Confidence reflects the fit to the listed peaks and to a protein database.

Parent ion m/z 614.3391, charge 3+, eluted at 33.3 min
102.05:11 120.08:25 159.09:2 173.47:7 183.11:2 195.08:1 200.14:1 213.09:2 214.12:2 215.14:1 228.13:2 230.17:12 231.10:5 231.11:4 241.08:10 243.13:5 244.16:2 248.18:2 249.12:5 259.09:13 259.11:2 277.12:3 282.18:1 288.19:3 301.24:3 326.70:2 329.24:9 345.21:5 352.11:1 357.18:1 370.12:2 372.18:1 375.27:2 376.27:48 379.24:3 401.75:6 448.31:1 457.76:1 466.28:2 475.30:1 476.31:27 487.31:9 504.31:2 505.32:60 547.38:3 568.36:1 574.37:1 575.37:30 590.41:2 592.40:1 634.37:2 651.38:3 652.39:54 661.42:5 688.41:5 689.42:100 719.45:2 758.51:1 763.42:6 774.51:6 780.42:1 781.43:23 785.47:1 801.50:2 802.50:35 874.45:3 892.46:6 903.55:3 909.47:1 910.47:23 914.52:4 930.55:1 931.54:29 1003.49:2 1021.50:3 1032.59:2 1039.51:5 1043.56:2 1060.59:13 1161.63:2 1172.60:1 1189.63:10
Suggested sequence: (+229.16)-VFVNLEEEFEK(+229.16)
How sure: 99%
Modifications: a TMT 6/10/11-plex tag on the N-terminus and a TMT 6/10/11-plex tag on K11; Precursor error: -3.8 ppm; Share of listed intensity explained: 89%; Cleavages seen: 10 of 10; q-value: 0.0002; From protein: Amino-acid acetyltransferase, mitochondrial (CTHT_0032970, G0S5H4); Protein positions: 291-301
Assigned peaks:
* 102.05 = imm(E)
* 120.08 = imm(F)
* 200.14 = NL-28 internal
* 214.12 = VN internal
* 215.14 = LE-28 internal
* 228.13 = NL internal
* 230.17 = intact tag
* 231.10 = EE-28 internal
* 241.08 = EE-18 internal
* 243.13 = LE internal
* 244.16 = y2-18^2
* 249.12 = EF-28 internal
* 259.09 = EE internal
* 259.11 = EF-18 internal
* 277.12 = EF internal
* 301.24 = a1
* 326.70 = y3^2
* 329.24 = b1
* 357.18 = NLE internal
* 372.18 = LEE internal
* 376.27 = y1
* 448.31 = a2
* 476.31 = b2
* 487.31 = y2-18
* 505.32 = y2
* 547.38 = a3
* 575.37 = b3
* 634.37 = y3-18
* 652.39 = y3
* 661.42 = a4
* 689.42 = b4
* 763.42 = y4-18
* 774.51 = a5
* 781.43 = y4
* 785.47 = b5-17
* 802.50 = b5
* 892.46 = y5-18
* 903.55 = a6
* 910.47 = y5
* 914.52 = b6-17
* 931.54 = b6
* 1021.50 = y6-18
* 1032.59 = a7
* 1039.51 = y6
* 1043.56 = b7-17
* 1060.59 = b7
* 1161.63 = a8
* 1172.60 = b8-17
* 1189.63 = b8

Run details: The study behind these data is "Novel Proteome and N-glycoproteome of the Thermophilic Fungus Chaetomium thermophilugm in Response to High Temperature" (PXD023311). Source species: Thermochaetoides thermophila. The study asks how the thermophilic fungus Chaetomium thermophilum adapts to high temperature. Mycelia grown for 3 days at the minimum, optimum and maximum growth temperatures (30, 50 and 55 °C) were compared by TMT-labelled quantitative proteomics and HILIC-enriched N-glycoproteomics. Recorded for this sample: strain: CGMCC 3.17990; material: mycelium; medium: CCM medium; time: 3 days growth; temperature: 30, 50 and 55 °C mixed in one TMT set; fraction: 10. The peptides result from digestion with trypsin. Mass spectrometer Q Exactive Plus, fragmentation HCD.